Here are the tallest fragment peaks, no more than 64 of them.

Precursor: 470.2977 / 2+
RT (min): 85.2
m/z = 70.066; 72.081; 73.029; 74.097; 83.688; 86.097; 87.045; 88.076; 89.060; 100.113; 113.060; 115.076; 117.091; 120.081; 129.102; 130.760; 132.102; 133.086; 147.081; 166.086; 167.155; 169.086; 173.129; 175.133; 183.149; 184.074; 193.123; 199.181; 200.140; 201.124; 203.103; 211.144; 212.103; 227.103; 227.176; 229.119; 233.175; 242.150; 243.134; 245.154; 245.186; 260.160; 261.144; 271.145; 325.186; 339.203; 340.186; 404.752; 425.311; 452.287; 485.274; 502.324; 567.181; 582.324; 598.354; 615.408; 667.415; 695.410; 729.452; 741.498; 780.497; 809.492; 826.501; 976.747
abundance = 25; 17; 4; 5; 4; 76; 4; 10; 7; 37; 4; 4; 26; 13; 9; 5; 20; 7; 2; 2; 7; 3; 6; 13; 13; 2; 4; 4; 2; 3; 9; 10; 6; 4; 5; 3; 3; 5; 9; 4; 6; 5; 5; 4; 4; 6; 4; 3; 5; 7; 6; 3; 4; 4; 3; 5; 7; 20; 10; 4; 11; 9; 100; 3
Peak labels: 132.102 (y1 +L), 245.186 (y2 +L), 502.324 (y4 +KE), 615.408 (y5 +L), 729.452 (y6 +N), 826.501 (y7 +P), 211.144 (b2 +LP), 325.186 (b3 +N), 695.410 (b6 +LKE), 404.752 (b7^2+ +L), 227.176 (y2-H2O), 339.203 (b6-H2O^2+), 183.149 (a2), 667.415 (a6), 212.103 (int(PN)), 243.134 (int(EL)), 485.274 (int(NLKE)), 582.324 (int(PNLKE)), 70.066 (imm P), 86.097 (imm L/I)
Possible sequences:
  LPNLKELL [near certain]
Modified residues: none
Formula: C44H78N10O12
Precursor error: +0.8 ppm
Bond coverage: 6 of 7
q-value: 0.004
Source protein: Protein mono-ADP-ribosyltransferase PARP16 (PARP16, Q8N5Y8)
Neutral mass: 938.581 Da

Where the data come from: The sample was sourced from Homo sapiens. Proteogenomic study of the MHC class I immunopeptidome of primary non-small cell lung cancer tumors, using sample-specific RNA-seq databases to identify MHC I-associated peptides and classify them as mutated or unmutated tumor antigens. All runs are tumor samples from individual patients, some injected twice, with no treatment or control groups. Recorded for this sample: material: lung tumor tissue; clinical group: non-small cell lung carcinoma; extract: MHC class I immunoprecipitation (W6/32), eluted peptides. Peptides analyzed as is, no protease digest. Source instrument: orbitrap.